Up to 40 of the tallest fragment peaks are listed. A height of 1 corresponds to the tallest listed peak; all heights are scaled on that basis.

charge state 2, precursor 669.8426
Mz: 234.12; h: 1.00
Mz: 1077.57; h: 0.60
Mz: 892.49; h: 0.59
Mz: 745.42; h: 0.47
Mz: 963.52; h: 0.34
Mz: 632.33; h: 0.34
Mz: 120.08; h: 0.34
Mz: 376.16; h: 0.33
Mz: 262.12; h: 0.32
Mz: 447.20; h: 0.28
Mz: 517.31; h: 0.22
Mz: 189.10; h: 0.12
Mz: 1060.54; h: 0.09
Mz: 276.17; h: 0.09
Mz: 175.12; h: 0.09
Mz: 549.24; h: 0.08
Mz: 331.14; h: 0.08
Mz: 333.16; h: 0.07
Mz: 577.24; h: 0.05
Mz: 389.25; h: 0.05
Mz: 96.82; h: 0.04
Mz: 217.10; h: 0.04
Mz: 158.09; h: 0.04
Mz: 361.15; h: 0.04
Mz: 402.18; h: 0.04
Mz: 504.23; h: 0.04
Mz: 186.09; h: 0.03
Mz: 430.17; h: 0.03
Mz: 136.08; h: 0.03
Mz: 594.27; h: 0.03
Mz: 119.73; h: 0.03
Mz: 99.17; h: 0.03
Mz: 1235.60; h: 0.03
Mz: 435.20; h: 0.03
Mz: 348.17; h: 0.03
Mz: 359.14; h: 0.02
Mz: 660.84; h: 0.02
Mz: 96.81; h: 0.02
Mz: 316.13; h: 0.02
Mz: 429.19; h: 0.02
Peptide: [Carbamidomethyl]-GFNAFIDQITR (confidence 30%)
Fragment matches: a2 = 234.12, y9 = 1077.57, y7 = 892.49, y6 = 745.42, y8 = 963.52, y5 = 632.33, imm F = 120.08, b3 = 376.16, b2 = 262.12, b4 = 447.20, y4 = 517.31, y9-NH3 = 1060.54, y2 = 276.17, y1 = 175.12, internal-FNA = 333.16, b5-NH3 = 577.24, y3 = 389.25, y1-NH3 = 158.09, internal-NA = 186.09, b4-NH3 = 430.17, b5 = 594.27, a3 = 348.17, b3-NH3 = 359.14, parent-H2O++ = 660.84, b4-H2O = 429.19

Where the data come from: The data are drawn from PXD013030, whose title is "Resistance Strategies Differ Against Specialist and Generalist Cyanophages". enzyme=trypsin. The fragmentation method was HCD, and the measurements were made on Q Exactive.